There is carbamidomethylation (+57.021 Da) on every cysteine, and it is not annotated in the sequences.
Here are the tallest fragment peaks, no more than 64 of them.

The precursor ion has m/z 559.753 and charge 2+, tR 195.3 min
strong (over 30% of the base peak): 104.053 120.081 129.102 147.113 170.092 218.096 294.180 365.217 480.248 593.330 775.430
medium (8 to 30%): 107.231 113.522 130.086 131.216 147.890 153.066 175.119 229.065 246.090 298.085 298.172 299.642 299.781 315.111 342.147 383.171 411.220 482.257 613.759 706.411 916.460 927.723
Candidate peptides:
  NMS(ph)IIDAFK: 99%
PTMs: phosphorylation on S3
Intensity explained: 65%
Bonds covered: 7 of 8
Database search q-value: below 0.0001
Precursor neutral mass: 1117.491 Da
Fragment matches:
129.10 y1-H2O
218.10 a2
775.43 y7-H3PO4
147.11 y1
120.08 immonium F
294.18 y2
480.25 y4
365.22 y3
104.05 immonium M
593.33 y5
315.11 b3-H3PO4
706.41 y6
229.07 b2-NH3
246.09 b2
130.09 y1-NH3

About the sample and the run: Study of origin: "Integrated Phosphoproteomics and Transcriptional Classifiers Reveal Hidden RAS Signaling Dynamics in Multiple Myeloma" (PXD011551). Sampled organism(s): Homo sapiens. Sample details: health: multiple myeloma; strain: MM.1S; extract: phosphopeptide enrichment (Fe3+-IMAC). Protease: trypsin. Fragmentation was carried out by HCD, with Q Exactive Plus as the instrument.